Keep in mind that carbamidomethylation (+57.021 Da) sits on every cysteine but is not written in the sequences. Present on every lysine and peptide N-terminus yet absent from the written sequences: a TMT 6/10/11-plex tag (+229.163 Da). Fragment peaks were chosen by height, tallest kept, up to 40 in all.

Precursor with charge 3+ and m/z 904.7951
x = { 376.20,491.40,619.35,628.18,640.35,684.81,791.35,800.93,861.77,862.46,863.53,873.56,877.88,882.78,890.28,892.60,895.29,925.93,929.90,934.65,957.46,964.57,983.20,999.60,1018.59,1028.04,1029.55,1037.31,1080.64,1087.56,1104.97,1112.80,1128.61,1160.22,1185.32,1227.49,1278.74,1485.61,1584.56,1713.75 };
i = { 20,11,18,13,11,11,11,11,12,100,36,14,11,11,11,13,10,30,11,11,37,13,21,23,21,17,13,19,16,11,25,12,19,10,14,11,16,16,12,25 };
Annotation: y(1) +K 376.20; y(5) 862.46; y(6) +H 999.60; y(7) +E 1128.61; y(17)++ 1185.32; b(5) 957.46; b(10) 1485.61; b(11) +V 1584.56; b(12) +E 1713.75; b(13)++ +H 925.93; b(16)++ +PEF 1112.80; y(3)-NH3 619.35; b(9)-H2O++ 684.81; b(17)-H2O++ 1160.22; a(8) or y(8) 1227.49; y(5) isotope 863.53
First choice: LFCCFPNSMVVEHPEFLK
Estimated confidence: 90%
Molecular formula: C119[13C]8H192N26[15N]2O31S3
Calculated monoisotopic mass: 2711.3680 Da
Precursor error: -1.7 ppm
Intensity explained: 54%
Backbone bonds with an ion: 8 of 17
Protein match: Isoform 3 of Gelsolin (GSN, P06396-3)
Position in protein: 4-21
Species: Homo sapiens
Order not fixed by the main ion series: F2-F5, P6-V10, P14-F16

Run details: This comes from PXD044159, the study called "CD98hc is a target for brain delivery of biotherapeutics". Sample organism: Homo sapiens. Digestion was done with trypsin. Mass spectrometer: Orbitrap Fusion. Fragmentation method: CID. MS2 resolution: low (0.5 m/z tolerance).